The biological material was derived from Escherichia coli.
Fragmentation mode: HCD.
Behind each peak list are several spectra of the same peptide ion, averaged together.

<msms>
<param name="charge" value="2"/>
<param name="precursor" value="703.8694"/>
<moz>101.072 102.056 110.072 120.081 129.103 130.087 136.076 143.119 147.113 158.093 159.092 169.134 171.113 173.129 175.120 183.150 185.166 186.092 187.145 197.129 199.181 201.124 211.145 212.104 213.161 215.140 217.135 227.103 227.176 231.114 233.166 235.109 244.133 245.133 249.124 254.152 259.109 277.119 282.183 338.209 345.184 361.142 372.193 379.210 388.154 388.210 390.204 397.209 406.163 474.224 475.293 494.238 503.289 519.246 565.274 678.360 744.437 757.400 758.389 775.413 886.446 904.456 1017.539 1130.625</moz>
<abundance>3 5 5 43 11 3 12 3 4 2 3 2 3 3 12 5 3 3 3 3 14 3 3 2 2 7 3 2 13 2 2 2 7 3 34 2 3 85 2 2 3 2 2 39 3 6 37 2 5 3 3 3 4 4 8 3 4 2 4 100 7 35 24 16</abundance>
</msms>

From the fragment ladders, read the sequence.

Since the precursor at m/z 703.8694 has charge 2+, its neutral mass is 1405.724 Da.

Stepping through the y ions from the C-terminus, beginning from water plus a proton (19.018):
y1 175.120: +156.102 = R
y3 379.210: +204.090 = a gap, perhaps F + G
y4 494.238: +115.028 = D
y5 565.274: +71.036 = A
y6 678.360: +113.086 = L/I
y7 775.413: +97.053 = P
y8 904.456: +129.043 = E
y9 1017.539: +113.083 = L/I
y10 1130.625: +113.086 = L/I
Between the last y ion and the whole peptide (MH+): 276.11 = a gap, perhaps E + F

The b series is read from the N-terminus and starts from a proton (1.007):
b2 277.119: +276.112 = a gap, perhaps E + F
b3 390.204: +113.085 = L/I
b4 503.289: +113.085 = L/I

Result: (276.112 Da)LLEPLAD(204.090 Da)R, incomplete where a mass is shown. Each L may be isoleucine.

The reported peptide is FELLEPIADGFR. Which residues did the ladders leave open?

The gap of 276.112 is FE, calculated 276.111.
The gap of 204.090 is GF, calculated 204.090.
Calculated mass 1405.724 Da; observed 1405.724 Da.

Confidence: 99%
Marked peaks: 102.06 (immonium E), 120.08 (immonium F), 158.09 (y1-NH3), 175.12 (y1), 183.15 (PI-CO internal), 199.18 (LL-CO internal), 211.15 (PI internal), 227.10 (EP internal), 227.18 (LL internal), 249.12 (a2), 259.11 (b2-H2O), 277.12 (b2), 282.18 (PIA internal), 372.19 (b3-H2O), 379.21 (y3), 388.21 (y7++), 390.20 (b3), 397.21 (PIAD internal), 475.29 (a4), 494.24 (y4), 503.29 (b4), 565.27 (y5), 678.36 (y6), 757.40 (y7-H2O), 758.39 (y7-NH3), 775.41 (y7), 886.45 (y8-H2O), 904.46 (y8), 1017.54 (y9), 1130.63 (y10)